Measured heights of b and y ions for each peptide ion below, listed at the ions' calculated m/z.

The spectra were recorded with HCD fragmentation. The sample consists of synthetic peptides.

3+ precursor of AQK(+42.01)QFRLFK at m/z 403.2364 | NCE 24
    147.113: 6.0 <y(1)>
    200.103: 11.0 <b(2)>
    282.187: 1.0 <y(4)^2+>
    294.181: 2.0 <y(2)>
    355.721: 4.0 <y(5)^2+>
    370.208: 2.0 <b(3)>
    401.222: 3.0 <b(6)^2+>
    407.265: 1.0 <y(3)>
    419.750: 8.0 <y(6)^2+>
    457.764: 2.0 <b(7)^2+>
    504.803: 100.0 <y(7)^2+>
    568.832: 21.0 <y(8)^2+>
    710.435: 4.0 <y(5)>
    838.493: 3.0 <y(6)>

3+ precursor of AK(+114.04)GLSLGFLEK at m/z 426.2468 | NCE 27
    147.113: 8.0 <y(1)>
    268.658: 5.0 <y(4)^2+>
    276.155: 13.0 <y(2)>
    286.164: 2.0 <b(5)^2+>
    314.182: 4.0 <b(2)>
    353.710: 4.0 <y(6)^2+>
    371.204: 5.0 <b(3)>
    389.239: 25.0 <y(3)>
    484.288: 7.0 <b(4)>
    501.293: 1.0 <b(9)^2+>
    536.308: 20.0 <y(4)>
    571.320: 35.0 <b(5)>
    593.329: 100.0 <y(5)>
    684.404: 4.0 <b(6)>
    706.413: 15.0 <y(6)>
    741.425: 5.0 <b(7)>
    793.445: 19.0 <y(7)>
    888.494: 1.0 <b(8)>
    963.551: 2.0 <y(9)>

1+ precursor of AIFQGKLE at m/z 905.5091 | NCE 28
    185.128: 14.0 <b(2)>
    261.145: 4.0 <y(2)>
    332.197: 19.0 <b(3)>
    389.239: 24.0 <y(3)>
    446.261: 49.0 <y(4)>
    460.255: 18.0 <b(4)>
    517.277: 26.0 <b(5)>
    574.320: 34.0 <y(5)>
    645.372: 35.0 <b(6)>
    721.388: 40.0 <y(6)>
    758.456: 100.0 <b(7)>

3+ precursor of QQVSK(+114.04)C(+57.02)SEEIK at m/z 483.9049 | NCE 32
    147.113: 52.0 <y(1)>
    257.124: 13.0 <b(2)>
    260.197: 61.0 <y(2)>
    303.161: 2.0 <y(5)^2+>
    343.185: 3.0 <b(5)^2+>
    356.193: 6.0 <b(3)>
    383.176: 9.0 <y(6)^2+>
    389.239: 18.0 <y(3)>
    504.245: 23.0 <y(7)^2+>
    518.282: 29.0 <y(4)>
    547.761: 34.0 <y(8)^2+>
    597.295: 9.0 <y(9)^2+>
    605.314: 99.0 <y(5)>
    685.363: 2.0 <b(5)>
    765.345: 100.0 <y(6)>
    1007.483: 5.0 <y(7)>
    1094.515: 6.0 <y(8)>

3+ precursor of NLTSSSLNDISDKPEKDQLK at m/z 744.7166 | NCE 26
    228.134: 44.0 <b(2)>
    329.182: 10.0 <b(3)>
    388.255: 3.0 <y(3)>
    493.287: 3.0 <y(8)^2+>
    503.282: 1.0 <y(4)>
    594.317: 2.0 <y(10)^2+>
    631.377: 1.0 <y(5)>
    650.859: 2.0 <y(11)^2+>
    708.372: 1.0 <y(12)^2+>
    765.394: 6.0 <y(13)^2+>
    821.936: 6.0 <y(14)^2+>
    857.473: 6.0 <y(7)>
    865.452: 11.0 <y(15)^2+>
    908.968: 19.0 <y(16)^2+>
    952.484: 49.0 <y(17)^2+>
    985.568: 4.0 <y(8)>
    1003.008: 100.0 <y(18)^2+>
    1059.550: 1.0 <y(19)^2+>
    1187.627: 2.0 <y(10)>

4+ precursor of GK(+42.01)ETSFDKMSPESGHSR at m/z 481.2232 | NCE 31
    175.119: 12.0 <y(1)>
    200.109: 25.0 <y(3)^2+>
    228.134: 74.0 <b(2)>
    228.619: 16.0 <y(4)^2+>
    262.151: 20.0 <y(2)>
    272.135: 40.0 <y(5)^2+>
    357.177: 14.0 <b(3)>
    385.183: 90.0 <y(7)^2+>
    399.210: 16.0 <y(3)>
    428.699: 31.0 <y(8)^2+>
    456.231: 46.0 <y(4)>
    458.225: 6.0 <b(4)>
    459.879: 11.0 <y(12)^3+>
    488.889: 15.0 <y(13)^3+>
    494.219: 11.0 <y(9)^2+>
    522.572: 17.0 <y(14)^3+>
    543.263: 100.0 <y(5)>
    554.247: 4.0 <b(15)^3+>
    558.267: 17.0 <y(10)^2+>
    565.586: 7.0 <y(15)^3+>
    615.780: 31.0 <y(11)^2+>
    672.306: 38.0 <y(6)>
    689.314: 29.0 <y(12)^2+>
    690.311: 12.0 <b(12)^2+>
    732.830: 57.0 <y(13)^2+>
    733.827: 15.0 <b(13)^2+>
    769.359: 71.0 <y(7)>
    783.354: 6.0 <y(14)^2+>
    856.391: 47.0 <y(8)>
    987.431: 22.0 <y(9)>

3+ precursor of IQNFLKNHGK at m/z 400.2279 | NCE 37
    147.113: 29.0 <y(1)>
    204.134: 87.0 <y(2)>
    242.150: 23.0 <b(2)>
    292.169: 8.0 <y(5)^2+>
    341.193: 100.0 <y(3)>
    348.711: 8.0 <y(6)^2+>
    356.193: 9.0 <b(3)>
    422.245: 14.0 <y(7)^2+>
    455.236: 88.0 <y(4)>
    479.267: 5.0 <y(8)^2+>
    583.331: 64.0 <y(5)>
    696.415: 57.0 <y(6)>
    843.484: 22.0 <y(7)>
    957.526: 5.0 <y(8)>